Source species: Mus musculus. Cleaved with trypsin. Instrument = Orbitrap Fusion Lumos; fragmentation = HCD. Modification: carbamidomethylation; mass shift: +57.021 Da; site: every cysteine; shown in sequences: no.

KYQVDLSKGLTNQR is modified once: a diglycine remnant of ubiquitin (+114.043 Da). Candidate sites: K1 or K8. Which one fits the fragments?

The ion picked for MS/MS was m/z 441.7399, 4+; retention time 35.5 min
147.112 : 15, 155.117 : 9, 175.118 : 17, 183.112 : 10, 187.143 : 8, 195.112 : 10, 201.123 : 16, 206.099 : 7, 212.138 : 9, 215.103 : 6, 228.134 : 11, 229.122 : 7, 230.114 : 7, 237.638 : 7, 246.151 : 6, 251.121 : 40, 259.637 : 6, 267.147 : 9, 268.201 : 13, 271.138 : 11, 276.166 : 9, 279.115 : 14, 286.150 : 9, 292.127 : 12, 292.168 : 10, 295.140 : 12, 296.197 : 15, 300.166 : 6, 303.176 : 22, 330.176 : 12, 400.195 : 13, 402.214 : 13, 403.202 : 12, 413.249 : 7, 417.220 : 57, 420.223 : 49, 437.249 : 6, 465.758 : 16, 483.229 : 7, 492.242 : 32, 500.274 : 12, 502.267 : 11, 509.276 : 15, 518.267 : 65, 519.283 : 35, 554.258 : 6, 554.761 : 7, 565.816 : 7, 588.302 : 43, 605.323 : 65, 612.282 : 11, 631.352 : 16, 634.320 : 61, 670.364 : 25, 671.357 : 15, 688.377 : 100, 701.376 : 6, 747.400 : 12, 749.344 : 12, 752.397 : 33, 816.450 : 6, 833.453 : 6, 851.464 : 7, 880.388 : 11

The signal assigned to b3 at 420.223, b4 at 519.283 and b5 at 634.320 is compatible with K8 and not with K1. Site assignment: K8 (KYQVDLSK[GG]GLTNQR).

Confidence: very strong
Annotation: y1 = 175.12, y2 = 303.18, y3 = 417.22, y4 = 518.27, y4++ = 259.64, y5 = 631.35, y6 = 688.38, y7++ = 465.76, y8++ = 509.28, y9++ = 565.82, b2 = 292.17, b3 = 420.22, b4 = 519.28, b5 = 634.32, b6 = 747.40, y2-NH3 = 286.15, y3-NH3 = 400.20, y4-NH3++ = 251.12, y6-H2O = 670.36, y6-NH3 = 671.36, y8-H2O++ = 500.27, b3-H2O = 402.21, b3-NH3 = 403.20, b4-NH3 = 502.27, internal LS-H2O = 183.11, internal LS = 201.12, internal VD = 215.10, internal QV = 228.13, internal YQ = 292.13, internal K[GG]G = 300.17, internal SK[GG] = 330.18, internal K[GG]GL = 413.25